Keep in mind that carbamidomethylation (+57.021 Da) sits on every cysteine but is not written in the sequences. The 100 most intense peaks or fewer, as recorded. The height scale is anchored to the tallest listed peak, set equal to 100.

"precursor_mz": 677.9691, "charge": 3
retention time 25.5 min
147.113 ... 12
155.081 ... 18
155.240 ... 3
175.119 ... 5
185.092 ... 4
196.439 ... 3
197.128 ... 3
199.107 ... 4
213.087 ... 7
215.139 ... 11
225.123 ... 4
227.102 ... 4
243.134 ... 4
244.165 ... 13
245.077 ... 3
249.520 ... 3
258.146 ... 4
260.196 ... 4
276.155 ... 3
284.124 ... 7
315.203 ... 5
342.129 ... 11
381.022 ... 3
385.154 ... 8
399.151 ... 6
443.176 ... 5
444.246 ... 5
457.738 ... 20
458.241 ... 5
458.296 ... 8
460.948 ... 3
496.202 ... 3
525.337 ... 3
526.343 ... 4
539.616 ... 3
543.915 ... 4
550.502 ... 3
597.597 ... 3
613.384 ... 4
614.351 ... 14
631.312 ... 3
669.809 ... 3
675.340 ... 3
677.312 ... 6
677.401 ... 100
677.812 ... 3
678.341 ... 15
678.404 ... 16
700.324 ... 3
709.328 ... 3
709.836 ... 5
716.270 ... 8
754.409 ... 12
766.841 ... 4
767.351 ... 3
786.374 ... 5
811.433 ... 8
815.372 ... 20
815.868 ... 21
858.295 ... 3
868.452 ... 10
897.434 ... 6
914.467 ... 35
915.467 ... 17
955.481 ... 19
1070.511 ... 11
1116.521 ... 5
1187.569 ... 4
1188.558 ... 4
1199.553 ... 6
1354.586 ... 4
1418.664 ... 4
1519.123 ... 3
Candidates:
  ELCPDETASDPAARNEEK (prob. 0.99)
Calculated mass: 2030.8851 Da | Error: +0.2 ppm | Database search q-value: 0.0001 | Source protein: Apolipoprotein M (A0A671U4N2) | Protein positions: 147-164 | Protein's organism: Sparus aurata | Observed mass: 2030.885 Da | Residues whose order the peaks leave open: E1-L2, E6-T7, S9-D10, P11-A13, R14-E16
Fragment annotation:
- y8+, 914.467
- y15++ isotope, 815.868
- y15++, 815.372
- y8++, 457.738
- y8+ isotope, 915.467
- y1+, 147.113
- a2+, 215.139
- PDE internal, 342.129
- b3-H2O+, 385.154
- DPA internal, 284.124
- y8-NH3+, 897.434
- PDET internal, 443.176
- y10+, 1116.521
- y13++ isotope, 709.836
- y8++ isotope, 458.241
- b2-H2O+, 225.123
- b2+, 243.134
- y11+, 1187.569
- y15+++, 543.915
- y2-H2O+, 258.146
- y14++, 766.841
- y13++, 709.328
- y5+, 675.340
- y13-H2O++, 700.324
- y2+, 276.155

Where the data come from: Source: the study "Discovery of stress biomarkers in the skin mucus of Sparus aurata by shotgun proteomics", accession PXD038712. In terms of species, the sample is from Sparus aurata. Conditions of this sample: material: skin mucus; treatment: hypoxia. Protease used: trypsin. Measured on Q Exactive.